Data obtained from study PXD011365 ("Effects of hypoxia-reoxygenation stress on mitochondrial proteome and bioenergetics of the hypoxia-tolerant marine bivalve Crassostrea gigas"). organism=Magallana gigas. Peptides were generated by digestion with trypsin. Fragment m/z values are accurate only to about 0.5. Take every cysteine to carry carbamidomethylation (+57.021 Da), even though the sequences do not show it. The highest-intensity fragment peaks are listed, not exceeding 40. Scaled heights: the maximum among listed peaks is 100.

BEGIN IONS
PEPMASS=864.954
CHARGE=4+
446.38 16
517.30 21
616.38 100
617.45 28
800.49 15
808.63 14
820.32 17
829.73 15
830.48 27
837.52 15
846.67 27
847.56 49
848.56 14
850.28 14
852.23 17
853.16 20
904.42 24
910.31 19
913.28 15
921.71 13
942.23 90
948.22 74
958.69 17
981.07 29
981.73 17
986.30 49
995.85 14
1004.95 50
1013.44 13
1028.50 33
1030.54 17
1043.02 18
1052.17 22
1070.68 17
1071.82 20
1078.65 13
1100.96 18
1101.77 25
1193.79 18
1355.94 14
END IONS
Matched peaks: 446.38: y4, 517.30: y5, 616.38: y6, 617.45: y6 iso1, 800.49: y15++, 808.63: b14++, 830.48: y8, 921.71: y17++, 958.69: y9, 986.30: b17++, 1013.44: b9-NH3, 1030.54: b9, 1100.96: b19++, 1193.79: b21++, 1355.94: y13 or b24-H2O++
Proposed peptide: GMIWNTDLVETLELQNLMVNALQTIVAAEAR
Reliability: 0.90
Other possibilities: n/a
Modified residues: none | Bond coverage: 11 of 30 | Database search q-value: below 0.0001 | Taxon: Magallana gigas | Residues whose order the peaks leave open: G1-V9, E10-L14, Q15-N16, M18-V19, N20-A21, T24-I25, A28-R31